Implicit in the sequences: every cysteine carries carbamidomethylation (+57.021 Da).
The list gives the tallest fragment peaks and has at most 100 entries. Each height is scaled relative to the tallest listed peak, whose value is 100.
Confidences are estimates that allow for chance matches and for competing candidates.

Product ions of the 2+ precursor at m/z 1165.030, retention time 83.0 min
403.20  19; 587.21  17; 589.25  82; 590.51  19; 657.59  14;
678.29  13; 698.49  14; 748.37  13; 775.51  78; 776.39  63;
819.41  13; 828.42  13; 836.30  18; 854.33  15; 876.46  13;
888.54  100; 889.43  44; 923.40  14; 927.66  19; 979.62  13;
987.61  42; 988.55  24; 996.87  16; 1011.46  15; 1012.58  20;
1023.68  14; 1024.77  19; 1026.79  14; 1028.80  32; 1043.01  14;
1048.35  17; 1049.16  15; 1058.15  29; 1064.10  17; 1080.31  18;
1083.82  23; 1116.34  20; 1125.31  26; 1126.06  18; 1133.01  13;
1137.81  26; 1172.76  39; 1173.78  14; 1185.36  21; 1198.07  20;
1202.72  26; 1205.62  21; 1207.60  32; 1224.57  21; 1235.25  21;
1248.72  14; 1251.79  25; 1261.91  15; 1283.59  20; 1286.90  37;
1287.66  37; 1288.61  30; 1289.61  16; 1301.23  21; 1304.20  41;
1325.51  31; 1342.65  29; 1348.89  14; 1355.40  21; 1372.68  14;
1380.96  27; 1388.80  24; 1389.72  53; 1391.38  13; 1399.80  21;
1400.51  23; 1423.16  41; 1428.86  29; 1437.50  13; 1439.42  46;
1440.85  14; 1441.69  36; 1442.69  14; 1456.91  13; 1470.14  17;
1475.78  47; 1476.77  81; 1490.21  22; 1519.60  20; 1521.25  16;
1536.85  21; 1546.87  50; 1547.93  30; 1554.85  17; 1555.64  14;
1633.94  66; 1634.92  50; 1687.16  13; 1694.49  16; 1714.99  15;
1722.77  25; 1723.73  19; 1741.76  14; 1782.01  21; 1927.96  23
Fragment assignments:
y3 +DIR	403.20
y4 +W	589.25
y5 +W	775.51
y6 +L	888.54
y7 +V	987.61
y9 +GQ	1172.76
y10 +D	1287.66
y11 +T	1388.80
y12 +S	1475.78
y13 +A	1546.87
y14 +S	1633.94
b8	854.33
b13	1342.65
b14 +V	1441.69
b15 +L	1554.85
b6-H2O	678.29
b8-H2O	836.30
b9-H2O	923.40
b16-H2O	1722.77
y6 M+1	889.43
y7 M+1	988.55
y9 M+1	1173.78
y10 M+1	1288.61
b14 M+1	1442.69
y13 M+1	1547.93
y14 M+1	1634.92
b16-H2O M+1	1723.73
Rank 1: TGTECFSASTDGQVLWWDIR
Estimated confidence: firm
Theoretical neutral mass: 2328.0481 Da | Cleavages seen: 11 of 19 | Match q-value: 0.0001 | Source protein: Dynein axonemal intermediate chain 2 (DNAI2, F1NQ70) | Precursor neutral mass: 2328.045 Da | Order not shown by the fragments: T1-F6, G12-Q13, D18-R20

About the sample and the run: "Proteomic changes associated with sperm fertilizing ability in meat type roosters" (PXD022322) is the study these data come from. Sample origin: Gallus gallus. Sample conditions: material: spermatozoa. Digested with trypsin. Spectra were acquired on LTQ Orbitrap Velos. Fragment tolerance: 0.5 m/z.